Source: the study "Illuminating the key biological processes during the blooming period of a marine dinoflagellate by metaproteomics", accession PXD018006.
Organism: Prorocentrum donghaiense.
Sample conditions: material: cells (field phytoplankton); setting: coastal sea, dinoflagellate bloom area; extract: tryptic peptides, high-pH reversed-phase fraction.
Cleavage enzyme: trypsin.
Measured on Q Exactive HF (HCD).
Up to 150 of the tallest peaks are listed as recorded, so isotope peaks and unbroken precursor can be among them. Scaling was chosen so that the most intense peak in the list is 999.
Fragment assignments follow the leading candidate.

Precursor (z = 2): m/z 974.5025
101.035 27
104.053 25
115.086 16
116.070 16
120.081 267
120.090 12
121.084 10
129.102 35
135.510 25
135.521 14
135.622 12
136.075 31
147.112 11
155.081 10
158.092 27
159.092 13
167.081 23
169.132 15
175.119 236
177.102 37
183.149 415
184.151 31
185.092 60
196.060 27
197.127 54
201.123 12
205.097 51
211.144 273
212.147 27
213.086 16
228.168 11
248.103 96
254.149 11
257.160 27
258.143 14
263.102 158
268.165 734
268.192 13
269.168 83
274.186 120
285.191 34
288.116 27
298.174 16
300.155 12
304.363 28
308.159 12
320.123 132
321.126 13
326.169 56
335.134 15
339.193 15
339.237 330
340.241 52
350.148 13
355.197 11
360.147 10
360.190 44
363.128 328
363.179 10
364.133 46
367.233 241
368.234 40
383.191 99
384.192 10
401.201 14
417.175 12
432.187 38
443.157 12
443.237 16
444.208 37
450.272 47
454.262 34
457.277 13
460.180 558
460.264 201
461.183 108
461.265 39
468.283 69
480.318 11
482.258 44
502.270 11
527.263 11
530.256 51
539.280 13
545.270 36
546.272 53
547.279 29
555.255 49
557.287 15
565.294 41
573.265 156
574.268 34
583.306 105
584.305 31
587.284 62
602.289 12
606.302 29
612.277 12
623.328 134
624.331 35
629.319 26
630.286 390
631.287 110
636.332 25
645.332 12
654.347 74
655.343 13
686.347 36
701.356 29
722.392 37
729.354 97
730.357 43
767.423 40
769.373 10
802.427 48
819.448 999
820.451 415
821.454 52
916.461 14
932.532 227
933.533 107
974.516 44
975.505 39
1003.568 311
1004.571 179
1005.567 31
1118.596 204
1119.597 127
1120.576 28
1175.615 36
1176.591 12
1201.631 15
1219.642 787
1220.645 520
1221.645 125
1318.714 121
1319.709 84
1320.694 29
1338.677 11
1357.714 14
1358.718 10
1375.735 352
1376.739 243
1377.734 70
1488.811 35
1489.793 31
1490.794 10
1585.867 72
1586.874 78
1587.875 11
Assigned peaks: 101.035 = b1, 120.081 = imm(F), 121.084 = imm(F) isotope, 136.075 = imm(Y), 158.092 = y1-17, 159.092 = imm(W), 169.132 = internal PV-28, 175.119 = y1, 183.149 = internal PL-28, 184.151 = internal PL-28 isotope, 185.092 = internal DP-28, 197.127 = internal PV, 201.123 = internal VT, 211.144 = internal PL, 212.147 = internal PL isotope, 213.086 = internal DP, 248.103 = b2, 257.160 = y2-17, 258.143 = internal GVT, 263.102 = internal FD, 268.165 = internal PLG, 269.168 = internal PLG isotope, 274.186 = y2, 288.116 = internal TDA, 300.155 = internal DAL, 326.169 = internal DPL, 335.134 = a3, 350.148 = internal YW, 360.190 = internal PVY, 363.128 = b3, 364.133 = b3 isotope, 367.233 = internal PLGV, 368.234 = internal PLGV isotope, 383.191 = internal DPLG, 384.192 = internal DPLG isotope, 401.201 = internal TDAL, 432.187 = a4, 443.237 = y3-17, 460.180 = b4, 460.264 = y3, 461.183 = b4 isotope, 461.265 = y3 isotope, 468.283 = internal PLGVT, 545.270 = a5, 546.272 = internal PVYW, 547.279 = internal PVYW isotope, 555.255 = b5-18, 573.265 = b5, 574.268 = b5 isotope, 583.306 = internal PLGVTD, 584.305 = internal PLGVTD isotope, 602.289 = a6, 606.302 = y4-17, 612.277 = b6-18, 623.328 = y4, 624.331 = y4 isotope, 630.286 = b6, 631.287 = b6 isotope, 701.356 = a7, 722.392 = y5, 729.354 = b7, 730.357 = b7 isotope, 802.427 = y6-17, 819.448 = y6, 820.451 = y6 isotope, 821.454 = y6 2nd isotope, 932.532 = y7, 933.533 = y7 isotope, 1003.568 = y8, 1004.571 = y8 isotope, 1005.567 = y8 2nd isotope, 1118.596 = y9, 1119.597 = y9 isotope, 1201.631 = y10-18, 1219.642 = y10, 1220.645 = y10 isotope, 1221.645 = y10 2nd isotope, 1318.714 = y11, 1319.709 = y11 isotope, 1357.714 = y12-18, 1358.718 = y12-18 isotope, 1375.735 = y12, 1376.739 = y12 isotope, 1377.734 = y12 2nd isotope, 1488.811 = y13, 1585.867 = y14, 1586.874 = y14 isotope, 1587.875 = y14 2nd isotope
Putative IDs: {"[+43.0058]-GFDPLGVTDALPVYWVR": "90%"}
Elemental formula: C92H134N22O25 | Mass error: +0.7 ppm | Cleavages seen: 16 of 16 | Observed mass: 1946.990 Da